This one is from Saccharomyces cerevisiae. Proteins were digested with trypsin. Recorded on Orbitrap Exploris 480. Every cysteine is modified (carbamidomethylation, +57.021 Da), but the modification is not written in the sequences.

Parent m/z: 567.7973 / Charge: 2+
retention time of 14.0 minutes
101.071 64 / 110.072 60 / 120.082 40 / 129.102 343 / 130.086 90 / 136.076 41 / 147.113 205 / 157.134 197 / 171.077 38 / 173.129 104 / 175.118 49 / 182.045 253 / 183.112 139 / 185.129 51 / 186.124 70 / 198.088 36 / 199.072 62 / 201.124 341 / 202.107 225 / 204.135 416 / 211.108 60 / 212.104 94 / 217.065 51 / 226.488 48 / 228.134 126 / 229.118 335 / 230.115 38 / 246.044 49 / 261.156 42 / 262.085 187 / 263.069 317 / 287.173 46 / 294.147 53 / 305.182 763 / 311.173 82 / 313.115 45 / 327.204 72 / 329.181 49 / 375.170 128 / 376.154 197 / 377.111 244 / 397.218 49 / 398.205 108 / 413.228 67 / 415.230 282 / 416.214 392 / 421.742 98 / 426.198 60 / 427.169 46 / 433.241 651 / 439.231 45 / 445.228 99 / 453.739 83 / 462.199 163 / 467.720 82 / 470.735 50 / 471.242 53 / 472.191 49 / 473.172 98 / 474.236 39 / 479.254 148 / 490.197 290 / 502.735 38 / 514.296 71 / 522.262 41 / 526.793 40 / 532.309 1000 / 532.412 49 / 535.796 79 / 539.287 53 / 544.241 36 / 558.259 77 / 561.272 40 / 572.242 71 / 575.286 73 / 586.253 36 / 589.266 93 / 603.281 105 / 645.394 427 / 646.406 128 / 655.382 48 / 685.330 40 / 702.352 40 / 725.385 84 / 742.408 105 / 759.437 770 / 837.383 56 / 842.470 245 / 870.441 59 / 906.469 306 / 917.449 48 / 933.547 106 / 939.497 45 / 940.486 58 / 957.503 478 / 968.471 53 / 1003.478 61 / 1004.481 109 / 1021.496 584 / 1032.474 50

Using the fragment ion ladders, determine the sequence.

With m/z 567.7973 and charge 2+, the precursor has a neutral mass of 1133.580 Da.

y series from the C-terminal end, starting value H2O + H+ (19.018):
y1 147.113: +128.095 = K
y2 204.135: +57.022 = G
y3 305.182: +101.047 = T
y4 433.241: +128.059 = Q
y5 532.309: +99.068 = V
y6 645.394: +113.085 = L/I
y7 759.437: +114.043 = N
y8 906.469: +147.032 = M(+15.99)
y9 1021.496: +115.027 = D
Intact peptide (MH+) less the final y ion: 113.09 = L/I

The b ladder begins at 1.007 (a proton) and is read from the N-terminus:
b2 229.118: +228.111 = a gap that could be D + L/I, or E + V, or M + P
b3 376.154: +147.036 = M(+15.99)
b4 490.197: +114.043 = N
b5 603.281: +113.084 = L/I
b6 702.352: +99.071 = V

The matched peptide is IDM(ox)NLVQTGK, calculated mass 1133.575 Da. The ladders do not distinguish L from I.

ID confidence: 0.99
Explained peaks: imm. Q at 101.071; y1-H2O at 129.102; y1-NH3 at 130.086; y1 at 147.113; y2-H2O at 186.124; a2 at 201.124; y2 at 204.135; b2-H2O at 211.108; int(QT-H2O) at 212.104; int(NL) at 228.134; b2 at 229.118; int(QT) at 230.115; int(M(ox)N) at 262.085; int(DM(ox)) at 263.069; y3-H2O at 287.173; y3 at 305.182; int(VQT-H2O) at 311.173; int(NLV) at 327.204; int(VQT) at 329.181; int(M(ox)NL) at 375.170; b3 at 376.154; int(DM(ox)N) at 377.111; y4-H2O at 415.230; y4-NH3 at 416.214; y8-CH4SO(2+) at 421.742; b4-CH4SO at 426.198; y4 at 433.241; y8-NH3(2+) at 445.228; y8(2+) at 453.739; a4 at 462.199; b4-H2O at 472.191; b4-NH3 at 473.172; int(M(ox)NLV) at 474.236; b4 at 490.197; y9-NH3(2+) at 502.735; y5-H2O at 514.296; y5 at 532.309; precursor-CH4SO(2+) at 535.796; b5-CH4SO at 539.287; a5 at 575.286; b5-NH3 at 586.253; b5 at 603.281; y6 at 645.394; b6-NH3 at 685.330; b6 at 702.352; y7-NH3 at 742.408; y7 at 759.437; y8-CH4SO at 842.470; y8 at 906.469; y9-CH4SO at 957.503; y9-H2O at 1003.478; y9-NH3 at 1004.481; y9 at 1021.496